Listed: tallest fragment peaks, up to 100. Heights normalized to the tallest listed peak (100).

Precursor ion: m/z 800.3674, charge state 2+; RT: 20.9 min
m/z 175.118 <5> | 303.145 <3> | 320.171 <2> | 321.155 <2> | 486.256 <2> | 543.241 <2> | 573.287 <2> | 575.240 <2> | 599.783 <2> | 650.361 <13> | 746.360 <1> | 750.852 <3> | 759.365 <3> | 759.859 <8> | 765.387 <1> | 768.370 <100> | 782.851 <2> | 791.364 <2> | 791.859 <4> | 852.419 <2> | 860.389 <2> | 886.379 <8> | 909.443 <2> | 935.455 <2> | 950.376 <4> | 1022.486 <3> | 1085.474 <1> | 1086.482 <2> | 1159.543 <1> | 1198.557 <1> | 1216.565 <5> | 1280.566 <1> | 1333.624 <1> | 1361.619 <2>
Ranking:
1. YRGHSM(ox)SDAQLYR	0.99
Modifications: oxidation on M6
Elemental formula: C67H102N22O22S
Calculated monoisotopic mass: 1598.7260 Da
Mass error: -3.6 ppm
Intensity explained: 85%
Bonds covered: 7 of 12
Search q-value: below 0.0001
Stretches of unproven order: Y1-R2, G3-H4, S5-M6, A9-Q10, L11-Y12
Peak annotations: {"175.118": "y1+", "650.361": "y5+", "765.387": "y6+", "852.419": "y7+", "1086.482": "y9+", "1280.566": "y11+", "320.171": "b2+", "950.376": "b8+", "575.240": "b10++", "321.155": "y2-NH3+", "935.455": "y8-CH4SO+", "1022.486": "y9-CH4SO+", "1159.543": "y10-CH4SO+", "1216.565": "y11-CH4SO+", "303.145": "b2-NH3+", "886.379": "b8-CH4SO+", "1085.474": "b10-CH4SO+", "1198.557": "b11-CH4SO+", "1361.619": "b12-CH4SO+", "768.370": "precursor-CH4SO++", "791.364": "precursor-H2O++", "791.859": "precursor-NH3++"}

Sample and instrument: Sample from Flavobacterium johnsoniae UW101. Experimental condition: strain: UW101; extract: SDS-PAGE gel bands, trypsin digest. Proteins were proteolysed with trypsin. Instrument = Orbitrap Fusion Lumos.